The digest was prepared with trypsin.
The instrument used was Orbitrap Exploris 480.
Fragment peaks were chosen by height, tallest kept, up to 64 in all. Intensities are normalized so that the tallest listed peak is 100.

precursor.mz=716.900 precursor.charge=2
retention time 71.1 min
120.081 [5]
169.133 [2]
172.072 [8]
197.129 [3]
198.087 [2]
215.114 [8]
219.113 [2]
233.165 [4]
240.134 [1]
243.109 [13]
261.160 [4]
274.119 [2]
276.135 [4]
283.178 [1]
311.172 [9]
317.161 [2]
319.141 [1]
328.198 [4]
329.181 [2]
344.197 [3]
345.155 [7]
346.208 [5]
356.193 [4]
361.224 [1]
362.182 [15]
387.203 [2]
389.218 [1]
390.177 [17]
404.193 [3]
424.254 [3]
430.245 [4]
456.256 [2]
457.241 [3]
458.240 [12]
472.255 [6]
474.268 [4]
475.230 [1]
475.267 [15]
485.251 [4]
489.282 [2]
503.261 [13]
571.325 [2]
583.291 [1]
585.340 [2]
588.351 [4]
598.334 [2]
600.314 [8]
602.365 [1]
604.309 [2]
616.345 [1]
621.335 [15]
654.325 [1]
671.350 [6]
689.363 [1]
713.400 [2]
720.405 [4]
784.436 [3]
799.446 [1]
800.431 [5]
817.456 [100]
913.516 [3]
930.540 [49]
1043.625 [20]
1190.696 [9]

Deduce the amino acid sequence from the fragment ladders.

The neutral mass is 1431.785 Da for the 2+ precursor at m/z 716.900.

y ladder (C-terminus first), start = water + proton (19.018):
y? 346.208: +327.190 = a gap, left open
y? 474.268: +128.060 = Q
y? 621.335: +147.067 = F
y? 720.405: +99.070 = V
y? 817.456: +97.051 = P
y? 930.540: +113.084 = L/I
y? 1043.625: +113.085 = L/I
y? 1190.696: +147.071 = F
Subtracting the last y ion from MH+: 242.10 = a gap that fits N + Q (order open)

b series, N-terminal residue first, counted from a proton (1.007):
b? 172.072: +171.065 = a gap that fits G + N (order open)
b? 243.109: +71.037 = A
b? 390.177: +147.068 = F
b? 503.261: +113.084 = L/I
b? 616.345: +113.084 = L/I
b? 713.400: +97.055 = P

These singly charged ions give only part of the sequence: [171.065 Da]AFLLPVFQ[327.190 Da]. L stands for leucine or isoleucine, which have the same mass.

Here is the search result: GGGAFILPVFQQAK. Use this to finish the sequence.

Gap 171.065 -> GGG (171.064)
Gap 327.190 -> QAK (327.191)
Whole peptide: calculated 1431.787 Da, measured 1431.785.

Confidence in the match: 99%
Ion assignments:
y3 +QAK	346.208
y4 +Q	474.268
y5 +F	621.335
y6 +V	720.405
y7 +P	817.456
y8 +L	930.540
y9 +I	1043.625
y10 +F	1190.696
b3 +GGG	172.072
b4 +A	243.109
b5 +F	390.177
b6 +I	503.261
b7 +L	616.345
b8 +P	713.400
y3-H2O	328.198
y3-NH3	329.181
y4-H2O	456.256
y4-NH3	457.241
y5-NH3	604.309
y7-NH3	800.431
y8-NH3	913.516
b6-H2O	485.251
b7-H2O	598.334
a4	215.114
a5	362.182
a6	475.267
a7	588.351
int(PV-CO)	169.133
int(PV)	197.129
int(AF)	219.113
int(FI-CO)	233.165
int(FI)	261.160
int(FQ)	276.135
int(PVF)	344.197
int(GAFI)	389.218
int(FQQ)	404.193
int(PVFQ)	472.255
int(FQQA)	475.230
int(PVFQQ)	600.314
int(PVFQQA)	671.350
immonium F	120.081